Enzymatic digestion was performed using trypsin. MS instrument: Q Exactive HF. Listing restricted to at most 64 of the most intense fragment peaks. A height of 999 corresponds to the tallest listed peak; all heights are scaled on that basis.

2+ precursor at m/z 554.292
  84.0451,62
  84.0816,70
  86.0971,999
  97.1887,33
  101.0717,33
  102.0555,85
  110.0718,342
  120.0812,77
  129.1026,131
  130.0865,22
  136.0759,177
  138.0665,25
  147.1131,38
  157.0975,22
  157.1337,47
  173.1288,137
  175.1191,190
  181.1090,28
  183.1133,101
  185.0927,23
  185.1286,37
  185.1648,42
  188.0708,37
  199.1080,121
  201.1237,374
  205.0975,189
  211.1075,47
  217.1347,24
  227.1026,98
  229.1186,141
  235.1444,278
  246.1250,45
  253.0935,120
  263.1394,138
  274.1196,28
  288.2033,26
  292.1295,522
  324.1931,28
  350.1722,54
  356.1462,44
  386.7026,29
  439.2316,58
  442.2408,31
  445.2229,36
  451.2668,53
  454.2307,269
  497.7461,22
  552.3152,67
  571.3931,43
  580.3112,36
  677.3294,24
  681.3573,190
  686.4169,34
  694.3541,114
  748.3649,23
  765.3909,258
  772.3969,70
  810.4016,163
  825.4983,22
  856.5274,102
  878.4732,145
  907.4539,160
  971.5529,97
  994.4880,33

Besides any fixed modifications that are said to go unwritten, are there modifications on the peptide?
No reportable modification.

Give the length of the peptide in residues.
9 residues in total.

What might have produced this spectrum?
ISPEELYTR
How sure: 99%

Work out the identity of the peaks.
175.1191 = y_1, 439.2316 = y_3, 552.3152 = y_4, 681.3573 = y_5, 810.4016 = y_6, 907.4539 = y_7, 454.2307 = y_7^2, 994.4880 = y_8, 497.7461 = y_8^2, 201.1237 = b_2, 445.2229 = y_7-18^2, 183.1133 = b_2-18, 173.1288 = a_2, 157.0975 = int(SP-28), 185.0927 = int(SP), 199.1080 = int(PE-28), 227.1026 = int(PE), 356.1462 = int(PEE), 84.0451 = immonium E-18, 86.0971 = immonium L/I, 102.0555 = immonium E, 136.0759 = immonium Y